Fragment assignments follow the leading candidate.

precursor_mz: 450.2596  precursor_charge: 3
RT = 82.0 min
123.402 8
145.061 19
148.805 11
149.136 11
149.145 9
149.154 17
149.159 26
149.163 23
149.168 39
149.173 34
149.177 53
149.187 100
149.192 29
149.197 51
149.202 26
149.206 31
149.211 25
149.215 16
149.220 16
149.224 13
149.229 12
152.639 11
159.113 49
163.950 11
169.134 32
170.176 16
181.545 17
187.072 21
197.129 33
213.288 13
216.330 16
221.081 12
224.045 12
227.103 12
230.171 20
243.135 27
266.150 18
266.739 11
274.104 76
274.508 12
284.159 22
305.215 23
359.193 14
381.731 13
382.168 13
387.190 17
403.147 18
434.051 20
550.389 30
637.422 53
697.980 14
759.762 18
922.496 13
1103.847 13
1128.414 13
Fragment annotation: 550.389 is y(2) | 637.422 is y(3) | 145.061 is b(2) | 274.104 is b(3) | 387.190 is b(4) | 359.193 is a(4) | 305.215 is tag ion
Match: SGEIEPVSVK[TMTpro], probability 0.98
PTMs: a TMTpro tag on K10
Elemental formula: C53[13C]7H102N12[15N]2O20
Mass error: -0.0 ppm
Cleavages seen: 5 of 9
Neutral mass: 1347.757 Da
Order not fixed by the main ion series: S1-G2, E5-V7, V9-K10

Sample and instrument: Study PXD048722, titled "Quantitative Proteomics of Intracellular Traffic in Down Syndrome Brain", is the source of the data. The biological material was derived from Mus musculus. Sample details: strain: Ts65Dn x B6C3F1 offspring; material: cerebral cortex synaptic fraction; extract: Triton-insoluble synaptic fraction. Protein digestion was performed with trypsin. The spectra were recorded on Orbitrap Fusion.